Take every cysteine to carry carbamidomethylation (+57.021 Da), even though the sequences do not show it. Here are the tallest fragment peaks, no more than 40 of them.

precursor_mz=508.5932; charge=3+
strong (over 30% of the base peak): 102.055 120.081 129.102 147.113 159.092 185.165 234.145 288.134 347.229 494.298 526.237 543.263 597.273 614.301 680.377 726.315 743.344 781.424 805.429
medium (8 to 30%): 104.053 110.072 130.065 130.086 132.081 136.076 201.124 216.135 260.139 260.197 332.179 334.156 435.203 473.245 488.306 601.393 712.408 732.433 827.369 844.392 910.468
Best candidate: NRR(+0.98)DAETWFLSK
Estimated probability: 60%
Other contenders: NR(+0.98)RDAETWFLSK, 35%; N(+0.98)RRDAETWFLSK, 5%
Protein match: Keratin, type I cytoskeletal 16 (KRT16, P08779) | Protein's organism: Homo sapiens
Annotated peaks for the first candidate: 234.145 -> y2+; 494.298 -> y4+; 159.092 -> Imm-W; 543.263 -> b4+; 680.377 -> y5+; 347.229 -> y3+; 781.424 -> y6+; 120.081 -> Imm-F; 526.237 -> b4-NH3+; 129.102 -> y1-H2O+; 147.113 -> y1+; 597.273 -> b5-NH3+; 102.055 -> Imm-E; 726.315 -> b6-NH3+; 288.134 -> internal-TW; 614.301 -> b5+; 743.344 -> b6+; 130.086 -> y1-NH3+; 260.139 -> internal-TW-CO; 216.135 -> y2-H2O+; 201.124 -> internal-LS; 844.392 -> b7+; 332.179 -> y5-NH3++; 827.369 -> b7-NH3+; 334.156 -> internal-WF; 910.468 -> y7+; 435.203 -> internal-TWF

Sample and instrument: Organism: Homo sapiens. Digestion enzyme: trypsin. Fragmentation method: HCD.